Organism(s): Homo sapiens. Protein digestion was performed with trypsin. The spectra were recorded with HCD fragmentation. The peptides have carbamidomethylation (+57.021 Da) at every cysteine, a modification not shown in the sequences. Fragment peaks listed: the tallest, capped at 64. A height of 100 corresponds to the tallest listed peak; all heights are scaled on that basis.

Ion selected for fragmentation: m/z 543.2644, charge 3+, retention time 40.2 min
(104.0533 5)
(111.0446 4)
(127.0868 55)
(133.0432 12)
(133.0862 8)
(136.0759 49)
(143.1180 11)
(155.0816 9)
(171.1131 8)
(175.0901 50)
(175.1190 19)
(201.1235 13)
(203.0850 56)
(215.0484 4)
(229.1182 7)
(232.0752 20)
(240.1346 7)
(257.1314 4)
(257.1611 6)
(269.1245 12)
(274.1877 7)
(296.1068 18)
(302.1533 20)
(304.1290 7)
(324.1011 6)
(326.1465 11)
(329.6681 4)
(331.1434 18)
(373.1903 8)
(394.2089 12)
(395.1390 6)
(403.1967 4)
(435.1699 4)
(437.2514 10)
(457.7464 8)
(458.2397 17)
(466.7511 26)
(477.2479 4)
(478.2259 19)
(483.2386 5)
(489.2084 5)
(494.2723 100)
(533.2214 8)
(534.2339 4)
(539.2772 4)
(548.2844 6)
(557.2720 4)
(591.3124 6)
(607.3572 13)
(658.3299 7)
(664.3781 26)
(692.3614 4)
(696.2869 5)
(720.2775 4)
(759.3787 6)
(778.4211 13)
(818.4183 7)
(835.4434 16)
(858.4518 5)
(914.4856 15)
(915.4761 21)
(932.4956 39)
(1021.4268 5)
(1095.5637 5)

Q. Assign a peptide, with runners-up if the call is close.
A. AMVACYPGNGLGYVR
How sure: 0.99
Also possible: nothing close

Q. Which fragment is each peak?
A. 104.05 = imm(M) | 127.09 = PG-CO internal | 133.04 = imm(C(cam)) | 136.08 = imm(Y) | 143.12 = VA-CO internal | 155.08 = PG internal | 171.11 = VA internal | 175.09 = a2 | 175.12 = y1 | 203.09 = b2 | 232.08 = AC internal | 257.16 = y2-NH3 | 269.12 = PGN internal | 274.19 = y2 | 296.11 = CY-CO internal | 302.15 = b3 | 324.10 = CY internal | 326.15 = PGNG internal | 331.14 = VAC internal | 373.19 = b4 | 395.14 = ACY internal | 437.25 = y3 | 458.24 = y9-NH3++ | 466.75 = y9++ | 477.25 = y4-NH3 | 494.27 = y4 | 533.22 = b5 | 548.28 = y10++ | 607.36 = y5 | 664.38 = y6 | 696.29 = b6 | 778.42 = y7 | 818.42 = y8-NH3 | 835.44 = y8 | 915.48 = y9-NH3 | 932.50 = y9 | 1021.43 = b10 | 1095.56 = y10

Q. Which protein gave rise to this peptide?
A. Prolyl hydroxylase EGLN2 (EGLN2, Q96KS0), residues 282 to 296.